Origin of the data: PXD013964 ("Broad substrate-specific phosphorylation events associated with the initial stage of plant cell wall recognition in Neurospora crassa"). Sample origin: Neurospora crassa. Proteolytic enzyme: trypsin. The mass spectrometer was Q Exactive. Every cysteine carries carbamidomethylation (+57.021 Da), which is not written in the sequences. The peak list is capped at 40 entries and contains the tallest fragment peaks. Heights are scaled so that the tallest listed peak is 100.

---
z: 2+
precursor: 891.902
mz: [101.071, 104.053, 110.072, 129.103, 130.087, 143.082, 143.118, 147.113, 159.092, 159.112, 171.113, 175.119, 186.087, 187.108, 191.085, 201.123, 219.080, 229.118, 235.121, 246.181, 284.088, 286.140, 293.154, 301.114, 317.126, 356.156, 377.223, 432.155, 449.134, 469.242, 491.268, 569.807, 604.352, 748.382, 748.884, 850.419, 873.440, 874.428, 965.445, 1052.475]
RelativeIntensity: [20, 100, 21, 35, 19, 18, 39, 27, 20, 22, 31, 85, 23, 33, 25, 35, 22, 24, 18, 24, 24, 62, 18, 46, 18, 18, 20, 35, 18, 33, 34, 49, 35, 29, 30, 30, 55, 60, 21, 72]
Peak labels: 101.07 Imm-Q | 104.05 Imm-M | 129.10 y1-H2O | 130.09 y1-NH3 | 147.11 y1 | 159.11 a2 | 187.11 b2 | 246.18 y2 | 301.11 GQD internal | 317.13 MGQ internal | 377.22 y3 | 432.16 MGQD internal | 449.13 SDMD internal | 491.27 y4 | 604.35 y5 | 850.42 y7 | 965.45 y8 | 1052.48 y9
Assignment: VSMGQDISDMDLNMVK, near certain, 99%
PTMs: none; Calculated mass: 1781.7998 Da; Matched intensity: 45%; Protein match: Nucleolar protein 56 (NCU06943, Q7S0H3); Position in protein: 260-275; Taxon: Neurospora crassa; Observed mass: 1781.789 Da